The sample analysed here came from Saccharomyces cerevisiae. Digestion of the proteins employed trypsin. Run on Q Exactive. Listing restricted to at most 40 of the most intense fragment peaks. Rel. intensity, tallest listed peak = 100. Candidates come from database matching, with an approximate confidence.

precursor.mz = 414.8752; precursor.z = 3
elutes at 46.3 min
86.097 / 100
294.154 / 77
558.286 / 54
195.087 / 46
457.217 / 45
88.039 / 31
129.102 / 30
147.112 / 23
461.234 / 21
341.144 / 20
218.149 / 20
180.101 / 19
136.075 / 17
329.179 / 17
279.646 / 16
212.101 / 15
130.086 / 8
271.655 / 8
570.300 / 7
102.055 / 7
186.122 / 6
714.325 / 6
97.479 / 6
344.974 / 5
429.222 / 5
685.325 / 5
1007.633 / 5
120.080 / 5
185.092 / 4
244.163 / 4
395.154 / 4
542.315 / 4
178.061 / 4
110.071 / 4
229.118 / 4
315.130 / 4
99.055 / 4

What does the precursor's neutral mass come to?
The neutral mass is 1241.604 Da, from (m/z − 1.00728) × 3.

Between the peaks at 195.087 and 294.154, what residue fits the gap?
Gap: 99.067 | Match: valine (V) | Residue mass: 99.068

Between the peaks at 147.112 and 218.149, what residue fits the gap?
Taking the difference yields 71.037, in agreement with alanine (A), residue mass 71.037.

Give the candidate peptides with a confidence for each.
GHVYIDPNEAK
Posterior probability: 0.99
Next best: n/a

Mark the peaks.
imm L/I 86.097 | imm D 88.039 | imm E 102.055 | imm H 110.071 | y1-H2O 129.102 | y1-NH3 130.086 | imm Y 136.075 | y1 147.112 | b2 195.087 | int. PN 212.101 | y2 218.149 | int. ID 229.118 | y5^2 279.646 | b3 294.154 | int. NEA 315.130 | y3-H2O 329.179 | int. PNE 341.144 | a4 429.222 | b4 457.217 | y4 461.234 | y5 558.286 | b5 570.300 | b6 685.325

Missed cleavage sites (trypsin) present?
None present.

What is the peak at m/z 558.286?
m/z 558.286 is assigned as y5, that is, the last 5 residues (PNEAK), charge 1+.

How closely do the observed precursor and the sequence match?
The calculated m/z is 414.8753, so the error is -0.2 ppm.

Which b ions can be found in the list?
b2, b3, b4, b5 and b6.